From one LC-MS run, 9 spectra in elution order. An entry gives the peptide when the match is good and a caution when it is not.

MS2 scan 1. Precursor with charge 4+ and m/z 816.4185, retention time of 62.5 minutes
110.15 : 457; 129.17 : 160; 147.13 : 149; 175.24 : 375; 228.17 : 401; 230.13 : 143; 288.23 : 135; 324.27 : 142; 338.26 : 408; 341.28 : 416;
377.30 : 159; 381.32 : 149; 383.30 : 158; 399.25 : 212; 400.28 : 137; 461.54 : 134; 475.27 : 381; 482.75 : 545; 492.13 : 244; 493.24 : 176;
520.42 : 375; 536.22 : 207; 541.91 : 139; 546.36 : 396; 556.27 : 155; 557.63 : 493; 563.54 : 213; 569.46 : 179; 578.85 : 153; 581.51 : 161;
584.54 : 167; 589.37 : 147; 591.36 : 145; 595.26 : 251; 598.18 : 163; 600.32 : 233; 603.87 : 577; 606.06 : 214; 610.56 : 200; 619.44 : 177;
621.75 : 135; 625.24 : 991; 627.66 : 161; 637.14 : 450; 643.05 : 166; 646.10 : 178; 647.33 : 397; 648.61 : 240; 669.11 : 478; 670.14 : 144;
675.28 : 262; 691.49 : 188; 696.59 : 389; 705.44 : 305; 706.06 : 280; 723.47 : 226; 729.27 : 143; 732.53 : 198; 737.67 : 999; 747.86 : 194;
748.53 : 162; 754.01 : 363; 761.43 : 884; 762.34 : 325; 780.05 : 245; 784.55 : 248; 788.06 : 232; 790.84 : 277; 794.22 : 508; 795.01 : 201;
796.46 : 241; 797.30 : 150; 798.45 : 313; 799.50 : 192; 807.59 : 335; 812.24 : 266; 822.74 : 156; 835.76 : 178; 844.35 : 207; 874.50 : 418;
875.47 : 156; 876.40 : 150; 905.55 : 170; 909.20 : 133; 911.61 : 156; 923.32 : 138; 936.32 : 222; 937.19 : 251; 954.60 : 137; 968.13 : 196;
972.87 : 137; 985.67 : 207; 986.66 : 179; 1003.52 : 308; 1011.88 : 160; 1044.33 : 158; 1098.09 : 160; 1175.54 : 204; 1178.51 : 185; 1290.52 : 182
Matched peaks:
m/z 175.24: y1 +R
m/z 338.26: y2 +Y
m/z 475.27: y3 +H
m/z 546.36: y4 +A
m/z 647.33: y5 +T
m/z 324.27: y5^2
m/z 761.43: y6 +N
m/z 874.50: y7 +L
m/z 1003.52: y8 +E
m/z 1175.54: y10 +GD
m/z 1290.52: y11 +D
m/z 788.06: y14^2 +QGV
m/z 399.25: b3 +NQR
m/z 377.30: b6^2 +PTR
m/z 669.11: b11^2
m/z 737.67: b12^2 +H
m/z 794.22: b13^2 +I
m/z 937.19: b16^2 +TQG
m/z 625.24: b16^3
m/z 1044.33: b18^2 +VD
m/z 696.59: b18^3
m/z 754.01: b20^3 +GD
m/z 381.32: y6^2 or b3-H2O
m/z 110.15: imm H
m/z 762.34: y6 iso1
m/z 875.47: y7 iso1
Peptide call: NQRPTRPLLLM[Oxidation]HITQGVDGDELNTAHYR as its M+1 isotope (very high)
Calculated mass: 3260.6473 Da; Precursor neutral mass: 3261.645 Da (M+1 peak)

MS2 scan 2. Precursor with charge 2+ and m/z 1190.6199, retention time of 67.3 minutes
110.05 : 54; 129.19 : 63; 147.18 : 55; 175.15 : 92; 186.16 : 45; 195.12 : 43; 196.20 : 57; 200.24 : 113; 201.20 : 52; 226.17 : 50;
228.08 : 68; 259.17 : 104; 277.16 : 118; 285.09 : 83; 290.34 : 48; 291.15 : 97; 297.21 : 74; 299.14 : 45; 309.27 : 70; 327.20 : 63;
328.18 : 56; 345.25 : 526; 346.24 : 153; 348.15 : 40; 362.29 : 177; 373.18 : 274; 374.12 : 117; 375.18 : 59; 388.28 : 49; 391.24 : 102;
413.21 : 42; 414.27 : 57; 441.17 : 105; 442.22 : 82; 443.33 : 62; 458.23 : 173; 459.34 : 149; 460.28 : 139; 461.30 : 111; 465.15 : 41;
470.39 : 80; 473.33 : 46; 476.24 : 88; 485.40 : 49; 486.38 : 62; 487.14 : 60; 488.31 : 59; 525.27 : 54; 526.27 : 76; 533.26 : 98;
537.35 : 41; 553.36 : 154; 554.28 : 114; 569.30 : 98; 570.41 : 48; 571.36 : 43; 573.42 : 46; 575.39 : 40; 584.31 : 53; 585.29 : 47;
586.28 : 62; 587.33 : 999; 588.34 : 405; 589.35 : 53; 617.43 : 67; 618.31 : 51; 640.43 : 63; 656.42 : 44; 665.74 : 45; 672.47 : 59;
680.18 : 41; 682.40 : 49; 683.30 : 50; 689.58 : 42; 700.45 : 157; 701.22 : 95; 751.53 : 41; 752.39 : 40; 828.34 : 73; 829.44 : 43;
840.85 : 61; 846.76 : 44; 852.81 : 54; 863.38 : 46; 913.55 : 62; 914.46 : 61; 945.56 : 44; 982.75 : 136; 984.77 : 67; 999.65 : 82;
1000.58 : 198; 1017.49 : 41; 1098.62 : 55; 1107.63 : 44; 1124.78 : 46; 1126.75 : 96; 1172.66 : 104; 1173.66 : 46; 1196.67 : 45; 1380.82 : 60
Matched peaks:
m/z 147.18: y1 +K
m/z 291.15: y3 +GS
m/z 362.29: y4 +A
m/z 587.33: y6 +PQ
m/z 913.55: y9 +NVI
m/z 984.77: y10 +A
m/z 1380.82: y14
m/z 553.36: b5
m/z 1000.58: b9
m/z 1196.67: b11 +PV
m/z 129.19: y1-H2O
m/z 345.25: y4-NH3
m/z 473.33: y5-NH3
m/z 569.30: y6-H2O
m/z 299.14: b3-H2O
m/z 388.28: a4
m/z 525.27: a5
m/z 672.47: a6
m/z 700.45: b6 or y7
m/z 110.05: imm H
m/z 588.34: y6 iso1
Peptide call: SQTVHFQGN[Deamidated]PVTVANVIPQAGSK (very low) or SQ[Deamidated]TVHFQGNPVTVANVIPQAGSK (very low) or SQTVHFQ[Deamidated]GNPVTVANVIPQAGSK (very low)
Precursor neutral mass: 2379.225 Da

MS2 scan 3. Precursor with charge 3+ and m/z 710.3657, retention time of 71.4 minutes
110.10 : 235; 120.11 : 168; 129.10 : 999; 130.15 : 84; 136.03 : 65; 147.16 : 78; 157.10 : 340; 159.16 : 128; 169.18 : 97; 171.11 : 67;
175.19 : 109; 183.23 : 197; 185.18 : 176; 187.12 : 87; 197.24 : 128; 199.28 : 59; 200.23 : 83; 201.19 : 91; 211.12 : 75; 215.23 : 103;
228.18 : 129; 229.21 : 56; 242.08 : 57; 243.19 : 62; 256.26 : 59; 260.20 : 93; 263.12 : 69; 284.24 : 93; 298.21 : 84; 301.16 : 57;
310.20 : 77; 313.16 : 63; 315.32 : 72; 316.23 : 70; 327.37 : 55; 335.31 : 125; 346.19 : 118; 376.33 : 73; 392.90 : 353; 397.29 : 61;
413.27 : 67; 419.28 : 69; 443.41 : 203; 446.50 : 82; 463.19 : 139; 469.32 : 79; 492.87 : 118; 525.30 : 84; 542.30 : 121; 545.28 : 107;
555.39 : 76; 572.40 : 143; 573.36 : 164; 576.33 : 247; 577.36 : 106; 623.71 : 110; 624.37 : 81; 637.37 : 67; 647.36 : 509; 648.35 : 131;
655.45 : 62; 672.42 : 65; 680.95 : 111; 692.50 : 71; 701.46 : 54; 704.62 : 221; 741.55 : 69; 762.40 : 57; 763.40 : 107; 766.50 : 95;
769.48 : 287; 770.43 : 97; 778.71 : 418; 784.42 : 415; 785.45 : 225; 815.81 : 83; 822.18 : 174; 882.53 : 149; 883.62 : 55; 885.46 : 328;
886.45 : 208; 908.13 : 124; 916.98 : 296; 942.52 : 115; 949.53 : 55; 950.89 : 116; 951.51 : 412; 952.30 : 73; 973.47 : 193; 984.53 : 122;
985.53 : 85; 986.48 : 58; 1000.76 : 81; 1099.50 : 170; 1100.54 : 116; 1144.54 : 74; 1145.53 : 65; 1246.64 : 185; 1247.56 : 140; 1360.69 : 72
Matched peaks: -
Peptide call: unknown
Precursor neutral mass: 2128.075 Da

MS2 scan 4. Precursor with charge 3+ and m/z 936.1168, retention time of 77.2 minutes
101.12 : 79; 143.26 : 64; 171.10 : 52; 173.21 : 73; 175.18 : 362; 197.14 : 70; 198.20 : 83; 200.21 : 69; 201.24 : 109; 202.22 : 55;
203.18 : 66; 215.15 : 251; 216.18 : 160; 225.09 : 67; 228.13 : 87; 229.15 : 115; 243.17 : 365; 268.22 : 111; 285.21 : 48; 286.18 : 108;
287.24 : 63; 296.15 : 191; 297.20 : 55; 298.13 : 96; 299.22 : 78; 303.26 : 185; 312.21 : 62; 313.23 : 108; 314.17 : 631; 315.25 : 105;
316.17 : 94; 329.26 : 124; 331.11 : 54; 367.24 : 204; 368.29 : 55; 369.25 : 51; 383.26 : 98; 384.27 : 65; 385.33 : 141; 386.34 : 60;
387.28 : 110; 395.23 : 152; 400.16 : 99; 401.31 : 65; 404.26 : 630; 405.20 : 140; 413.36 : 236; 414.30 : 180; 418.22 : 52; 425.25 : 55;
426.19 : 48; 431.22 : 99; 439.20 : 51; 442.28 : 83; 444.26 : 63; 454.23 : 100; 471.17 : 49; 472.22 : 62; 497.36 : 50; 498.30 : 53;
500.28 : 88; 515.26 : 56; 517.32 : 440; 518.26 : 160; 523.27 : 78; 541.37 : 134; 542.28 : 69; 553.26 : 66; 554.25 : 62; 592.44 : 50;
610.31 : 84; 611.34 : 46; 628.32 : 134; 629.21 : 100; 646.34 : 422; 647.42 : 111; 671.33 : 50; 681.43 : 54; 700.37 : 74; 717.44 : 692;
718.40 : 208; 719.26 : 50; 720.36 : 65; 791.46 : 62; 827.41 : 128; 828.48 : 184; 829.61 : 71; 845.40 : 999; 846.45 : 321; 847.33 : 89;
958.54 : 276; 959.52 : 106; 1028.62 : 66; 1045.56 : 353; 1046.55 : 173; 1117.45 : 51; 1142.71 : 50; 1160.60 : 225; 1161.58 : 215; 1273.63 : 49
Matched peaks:
m/z 175.18: y1 +R
m/z 303.26: y2 +Q
m/z 404.26: y3 +T
m/z 517.32: y4 +I
m/z 646.34: y5 +E
m/z 717.44: y6 +A
m/z 845.40: y7 +Q
m/z 958.54: y8 +I
m/z 1045.56: y9 +S
m/z 1160.60: y10 +D
m/z 243.17: b2 +EL
m/z 314.17: b3 +A
m/z 413.36: b4 +V
m/z 541.37: b5 +Q
m/z 628.32: b6 +S
m/z 285.21: y2-H2O
m/z 387.28: y3-NH3
m/z 500.28: y4-NH3
m/z 700.37: y6-NH3
m/z 827.41: y7-H2O
m/z 828.48: y7-NH3
m/z 1028.62: y9-NH3
m/z 225.09: b2-H2O
m/z 296.15: b3-H2O
m/z 395.23: b4-H2O
m/z 610.31: b6-H2O
m/z 681.43: b7-H2O
m/z 215.15: a2
m/z 286.18: a3 or y2-NH3
m/z 405.20: y3 iso1
m/z 518.26: y4 iso1
m/z 647.42: y5 iso1
m/z 718.40: y6 iso1
m/z 829.61: y7-NH3 iso1
m/z 959.52: y8 iso1
m/z 1046.55: y9 iso1
Peptide call: ELAVQSANSTNSQ[Deamidated]SDLDSIQAEITQR (low) or ELAVQSANSTN[Deamidated]SQSDLDSIQAEITQR (very low) or ELAVQSAN[Deamidated]STNSQSDLDSIQAEITQR (very low)
Precursor neutral mass: 2805.329 Da

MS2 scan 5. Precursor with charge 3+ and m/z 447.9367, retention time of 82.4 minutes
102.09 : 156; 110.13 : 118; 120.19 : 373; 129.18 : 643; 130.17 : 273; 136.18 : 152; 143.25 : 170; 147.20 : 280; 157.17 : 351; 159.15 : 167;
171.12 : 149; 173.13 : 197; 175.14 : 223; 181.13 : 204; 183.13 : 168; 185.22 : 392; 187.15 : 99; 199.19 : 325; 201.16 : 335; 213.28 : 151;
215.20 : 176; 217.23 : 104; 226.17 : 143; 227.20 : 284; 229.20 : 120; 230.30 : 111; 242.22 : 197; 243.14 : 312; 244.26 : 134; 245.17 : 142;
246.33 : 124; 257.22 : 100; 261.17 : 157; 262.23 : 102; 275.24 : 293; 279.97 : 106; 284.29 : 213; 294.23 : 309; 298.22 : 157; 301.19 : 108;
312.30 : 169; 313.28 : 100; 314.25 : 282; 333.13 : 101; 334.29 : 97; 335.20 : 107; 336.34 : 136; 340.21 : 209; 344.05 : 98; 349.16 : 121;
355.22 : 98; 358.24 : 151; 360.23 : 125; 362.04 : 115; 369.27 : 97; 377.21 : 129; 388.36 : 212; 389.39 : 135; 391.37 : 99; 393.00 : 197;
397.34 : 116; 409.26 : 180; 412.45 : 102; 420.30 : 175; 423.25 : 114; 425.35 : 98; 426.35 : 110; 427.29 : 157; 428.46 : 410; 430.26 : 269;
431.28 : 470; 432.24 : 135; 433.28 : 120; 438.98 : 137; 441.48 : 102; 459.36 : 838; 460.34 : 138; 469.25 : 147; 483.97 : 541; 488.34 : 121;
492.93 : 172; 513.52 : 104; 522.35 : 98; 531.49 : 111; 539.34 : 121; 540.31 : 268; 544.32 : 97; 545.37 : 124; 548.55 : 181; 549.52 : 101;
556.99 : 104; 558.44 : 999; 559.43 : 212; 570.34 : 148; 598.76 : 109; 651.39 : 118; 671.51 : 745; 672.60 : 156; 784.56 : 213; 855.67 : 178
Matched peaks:
m/z 147.20: y1 +K
m/z 275.24: y2 +K
m/z 388.36: y3 +L
m/z 459.36: y4 +A
m/z 558.44: y5 +V
m/z 671.51: y6 +L
m/z 784.56: y7 +L
m/z 855.67: y8 +A
m/z 428.46: y8^2
m/z 492.93: y9^2 +E
m/z 245.17: b2 +EN[Deamidated]
m/z 358.24: b3 +L
m/z 129.18: y1-H2O
m/z 257.22: y2-H2O
m/z 340.21: b3-H2O
m/z 102.09: a1
m/z 336.34: b6^2 or y6^2
m/z 393.00: y7^2 or b7^2
m/z 460.34: y4 iso1
m/z 559.43: y5 iso1
m/z 672.60: y6 iso1
Peptide call: EN[Deamidated]LEALLVALKK (high)
Calculated mass: 1340.7915 Da; Error: -2.4 ppm; Precursor neutral mass: 1340.788 Da

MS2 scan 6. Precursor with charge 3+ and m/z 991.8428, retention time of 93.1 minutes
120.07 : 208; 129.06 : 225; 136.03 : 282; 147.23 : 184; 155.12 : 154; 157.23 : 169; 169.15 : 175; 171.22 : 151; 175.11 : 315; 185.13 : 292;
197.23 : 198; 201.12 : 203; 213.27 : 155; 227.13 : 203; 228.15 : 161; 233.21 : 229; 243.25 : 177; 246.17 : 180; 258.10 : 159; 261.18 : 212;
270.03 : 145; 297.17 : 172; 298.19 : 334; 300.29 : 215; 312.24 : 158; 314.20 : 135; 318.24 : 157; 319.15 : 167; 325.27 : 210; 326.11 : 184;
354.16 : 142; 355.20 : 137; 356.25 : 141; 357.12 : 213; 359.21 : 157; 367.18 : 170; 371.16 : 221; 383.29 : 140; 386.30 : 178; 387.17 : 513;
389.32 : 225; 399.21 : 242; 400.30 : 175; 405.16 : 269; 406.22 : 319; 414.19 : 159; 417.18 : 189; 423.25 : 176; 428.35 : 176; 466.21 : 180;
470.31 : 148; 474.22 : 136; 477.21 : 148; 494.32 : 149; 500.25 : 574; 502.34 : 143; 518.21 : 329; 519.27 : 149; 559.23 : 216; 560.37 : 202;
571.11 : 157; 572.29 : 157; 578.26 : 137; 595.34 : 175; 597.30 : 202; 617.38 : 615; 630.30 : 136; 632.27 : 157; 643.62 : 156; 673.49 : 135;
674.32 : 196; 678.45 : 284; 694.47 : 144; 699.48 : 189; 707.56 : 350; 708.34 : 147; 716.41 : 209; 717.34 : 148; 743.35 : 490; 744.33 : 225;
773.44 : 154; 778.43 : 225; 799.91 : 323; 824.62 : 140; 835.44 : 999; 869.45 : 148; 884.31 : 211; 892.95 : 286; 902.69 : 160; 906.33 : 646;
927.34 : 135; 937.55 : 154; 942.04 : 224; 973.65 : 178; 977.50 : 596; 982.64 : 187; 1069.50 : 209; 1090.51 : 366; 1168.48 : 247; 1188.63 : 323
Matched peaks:
m/z 147.23: y1 +K
m/z 319.15: y3 +TA
m/z 406.22: y4 +S
m/z 477.21: y5 +A
m/z 578.26: y6 +T
m/z 778.43: y8 +AE
m/z 835.44: y9 +G
m/z 906.33: y10 +A
m/z 977.50: y11 +A
m/z 1090.51: y12 +I
m/z 155.12: b2 +[Delta:H(2)C(2)]-AG
m/z 318.24: b3 +Y
m/z 405.16: b4 +S
m/z 518.21: b5 +L
m/z 617.38: b6 +V
m/z 716.41: b7 +V
m/z 1188.63: b11
m/z 743.35: b14^2 +PEA
m/z 799.91: b15^2 +I
m/z 892.95: b17^2 +AD
m/z 201.12: y2-NH3
m/z 387.17: b4-H2O
m/z 500.25: b5-H2O
m/z 136.03: imm Y
m/z 519.27: b5 iso1
Peptide call: [Delta:H(2)C(2)]-AGYSLVVSDRNPEAIADVIAAGAETASTAK (high)
Calculated mass: 2972.5091 Da; Error: -0.8 ppm; Precursor neutral mass: 2972.507 Da

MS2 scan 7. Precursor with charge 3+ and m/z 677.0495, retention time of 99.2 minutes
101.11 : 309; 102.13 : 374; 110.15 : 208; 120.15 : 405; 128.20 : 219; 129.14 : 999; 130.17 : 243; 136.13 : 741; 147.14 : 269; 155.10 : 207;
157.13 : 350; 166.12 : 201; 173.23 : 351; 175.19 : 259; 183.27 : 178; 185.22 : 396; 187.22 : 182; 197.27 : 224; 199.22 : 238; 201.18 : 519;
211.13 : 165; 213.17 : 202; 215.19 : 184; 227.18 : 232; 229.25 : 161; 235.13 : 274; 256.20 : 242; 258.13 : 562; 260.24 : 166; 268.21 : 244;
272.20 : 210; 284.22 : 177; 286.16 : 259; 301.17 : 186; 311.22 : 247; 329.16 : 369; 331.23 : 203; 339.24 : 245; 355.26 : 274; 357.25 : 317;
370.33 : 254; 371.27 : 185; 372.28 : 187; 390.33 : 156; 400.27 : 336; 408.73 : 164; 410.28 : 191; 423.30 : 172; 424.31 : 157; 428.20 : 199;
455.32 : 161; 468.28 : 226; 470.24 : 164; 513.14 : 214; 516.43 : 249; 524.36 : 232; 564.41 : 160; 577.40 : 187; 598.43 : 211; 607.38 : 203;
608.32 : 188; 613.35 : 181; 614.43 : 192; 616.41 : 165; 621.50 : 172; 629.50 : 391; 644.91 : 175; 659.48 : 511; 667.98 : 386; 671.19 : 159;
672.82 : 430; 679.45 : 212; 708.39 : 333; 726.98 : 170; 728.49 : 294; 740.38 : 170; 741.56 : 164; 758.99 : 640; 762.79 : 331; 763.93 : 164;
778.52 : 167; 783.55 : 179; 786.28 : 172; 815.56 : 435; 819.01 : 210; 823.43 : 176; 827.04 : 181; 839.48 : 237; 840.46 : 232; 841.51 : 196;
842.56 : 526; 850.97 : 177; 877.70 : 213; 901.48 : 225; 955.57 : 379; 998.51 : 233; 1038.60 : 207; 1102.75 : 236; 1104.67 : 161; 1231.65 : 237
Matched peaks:
m/z 147.14: y1 +K
m/z 260.24: y2 +I
m/z 331.23: y3 +A
m/z 516.43: y4 +K[Carbamidomethyl]
m/z 629.50: y5 +L
m/z 728.49: y6 +V
m/z 842.56: y7 +N
m/z 955.57: y8 +I
m/z 1102.75: y9 +M[Oxidation]
m/z 1231.65: y10 +E
m/z 616.41: y10^2
m/z 672.82: y11^2 +L
m/z 708.39: y12^2 +A
m/z 758.99: y13^2 +T
m/z 815.56: y14^2 +L
m/z 850.97: y15^2 +A
m/z 258.13: b3 +GAE
m/z 329.16: b4 +A
m/z 614.43: b7 +ALT
m/z 101.11: a2
m/z 301.17: a4
m/z 129.14: b2 or y1-H2O
m/z 671.19: prec-H2O^3
Peptide call: GAEAALTALEM[Oxidation]INVLK[Carbamidomethyl]AIK (high)
Calculated mass: 2028.1289 Da; Error: -1.1 ppm; Precursor neutral mass: 2028.127 Da

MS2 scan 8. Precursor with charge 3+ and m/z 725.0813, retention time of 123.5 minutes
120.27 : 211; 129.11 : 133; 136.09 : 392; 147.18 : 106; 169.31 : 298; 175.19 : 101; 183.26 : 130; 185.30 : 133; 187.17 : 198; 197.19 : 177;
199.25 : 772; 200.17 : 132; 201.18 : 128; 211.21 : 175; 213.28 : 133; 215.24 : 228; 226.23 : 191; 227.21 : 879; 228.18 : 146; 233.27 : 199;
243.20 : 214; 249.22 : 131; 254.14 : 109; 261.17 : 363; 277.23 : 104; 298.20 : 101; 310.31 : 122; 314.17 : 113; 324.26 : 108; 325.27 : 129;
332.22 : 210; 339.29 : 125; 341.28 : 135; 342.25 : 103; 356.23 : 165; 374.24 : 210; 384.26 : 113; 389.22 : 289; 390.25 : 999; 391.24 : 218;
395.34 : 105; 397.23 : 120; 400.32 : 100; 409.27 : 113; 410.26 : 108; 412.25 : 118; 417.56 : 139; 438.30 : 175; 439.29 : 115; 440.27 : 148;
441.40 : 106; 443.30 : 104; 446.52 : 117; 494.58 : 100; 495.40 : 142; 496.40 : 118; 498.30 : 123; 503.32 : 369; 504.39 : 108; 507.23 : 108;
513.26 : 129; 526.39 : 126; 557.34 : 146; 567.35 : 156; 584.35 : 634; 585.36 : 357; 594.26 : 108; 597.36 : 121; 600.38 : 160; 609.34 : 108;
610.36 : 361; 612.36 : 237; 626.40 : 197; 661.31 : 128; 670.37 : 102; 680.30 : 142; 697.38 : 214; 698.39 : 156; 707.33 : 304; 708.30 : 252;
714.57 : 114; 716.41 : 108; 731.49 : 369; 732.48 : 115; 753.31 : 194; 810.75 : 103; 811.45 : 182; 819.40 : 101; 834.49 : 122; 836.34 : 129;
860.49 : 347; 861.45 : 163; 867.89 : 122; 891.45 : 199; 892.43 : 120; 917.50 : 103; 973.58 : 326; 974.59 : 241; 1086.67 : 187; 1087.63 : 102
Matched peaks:
m/z 147.18: y1 +K
m/z 261.17: y2 +N
m/z 374.24: y3 +L
m/z 584.35: y5 +PL
m/z 731.49: y6 +F
m/z 860.49: y7 +E
m/z 973.58: y8 +L
m/z 1086.67: y9 +L
m/z 670.37: y12^2 +GPV
m/z 227.21: b2 +[Delta:H(2)C(2)]-SL
m/z 390.25: b3 +Y
m/z 503.32: b4 +I
m/z 600.38: b5 +P
m/z 834.49: b7 +YA
m/z 891.45: b8 +G
m/z 129.11: y1-H2O
m/z 243.20: y2-H2O
m/z 356.23: y3-H2O
m/z 567.35: y5-NH3
m/z 199.25: a2
m/z 136.09: imm Y
m/z 391.24: b3 iso1
m/z 504.39: b4 iso1
m/z 732.48: y6 iso1
m/z 861.45: y7 iso1
m/z 892.43: b8 iso1
m/z 974.59: y8 iso1
Peptide call: [Delta:H(2)C(2)]-SLYIPYAGPVLLEFPLLNK (high)
Calculated mass: 2172.2235 Da; Error: -0.6 ppm; Precursor neutral mass: 2172.222 Da

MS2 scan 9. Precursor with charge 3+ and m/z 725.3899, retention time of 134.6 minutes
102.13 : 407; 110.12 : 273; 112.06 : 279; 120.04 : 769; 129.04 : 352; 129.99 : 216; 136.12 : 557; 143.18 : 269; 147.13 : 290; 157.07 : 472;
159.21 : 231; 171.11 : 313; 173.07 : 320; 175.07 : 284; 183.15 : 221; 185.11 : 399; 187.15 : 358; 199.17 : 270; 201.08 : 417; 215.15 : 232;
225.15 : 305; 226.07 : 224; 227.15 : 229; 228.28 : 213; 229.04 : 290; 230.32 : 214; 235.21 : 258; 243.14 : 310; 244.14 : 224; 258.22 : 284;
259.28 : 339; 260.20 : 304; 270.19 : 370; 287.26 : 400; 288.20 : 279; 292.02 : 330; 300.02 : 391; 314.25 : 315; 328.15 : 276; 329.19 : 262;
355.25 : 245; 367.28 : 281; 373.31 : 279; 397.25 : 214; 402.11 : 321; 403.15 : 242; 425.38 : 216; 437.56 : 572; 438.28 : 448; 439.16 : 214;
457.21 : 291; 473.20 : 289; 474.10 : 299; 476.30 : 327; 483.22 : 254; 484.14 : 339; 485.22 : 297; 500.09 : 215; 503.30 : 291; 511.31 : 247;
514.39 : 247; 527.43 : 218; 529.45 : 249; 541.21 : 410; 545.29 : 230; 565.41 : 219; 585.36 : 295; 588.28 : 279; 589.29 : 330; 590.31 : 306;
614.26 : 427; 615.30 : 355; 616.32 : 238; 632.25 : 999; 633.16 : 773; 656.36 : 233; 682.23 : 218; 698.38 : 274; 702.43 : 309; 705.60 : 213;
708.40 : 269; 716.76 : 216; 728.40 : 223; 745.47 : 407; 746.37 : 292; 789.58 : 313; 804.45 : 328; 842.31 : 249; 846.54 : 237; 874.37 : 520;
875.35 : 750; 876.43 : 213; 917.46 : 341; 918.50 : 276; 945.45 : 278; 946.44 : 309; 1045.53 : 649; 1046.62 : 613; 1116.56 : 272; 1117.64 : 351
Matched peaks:
m/z 147.13: y1 +K
m/z 260.20: y2 +I
m/z 476.30: y4 +ES
m/z 589.29: y5 +L
m/z 702.43: y6 +L
m/z 917.46: y8 +NT
m/z 1045.53: y10 +GA
m/z 1116.56: y11 +A
m/z 287.26: b2 +[Delta:H(2)C(2)]-LF
m/z 402.11: b3 +D
m/z 503.30: b4 +T
m/z 632.25: b5 +E
m/z 745.47: b6 +L
m/z 874.37: b7 +E
m/z 945.45: b8 +A
m/z 565.41: b10^2 +IA
m/z 129.04: y1-H2O
m/z 614.26: b5-H2O
m/z 112.06: a1
m/z 120.04: imm F
Peptide call: [Delta:H(2)C(2)]-LFDTELEAIAGANTLLESIK (high)
Calculated mass: 2173.1518 Da; Error: -1.8 ppm; Precursor neutral mass: 2173.148 Da

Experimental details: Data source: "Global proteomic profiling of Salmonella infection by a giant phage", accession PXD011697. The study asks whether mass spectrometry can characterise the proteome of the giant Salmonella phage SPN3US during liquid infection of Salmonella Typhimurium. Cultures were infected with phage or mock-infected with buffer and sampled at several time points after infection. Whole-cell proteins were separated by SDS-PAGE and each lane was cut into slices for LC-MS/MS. Conditions of this sample: organism: Salmonella enterica serovar Typhimurium; material: cells; medium: M9CA medium with glucose. Proteolytic enzyme: trypsin. Source instrument: Orbitrap Fusion Lumos. Fragment masses are of low resolution, good to about 0.5 m/z.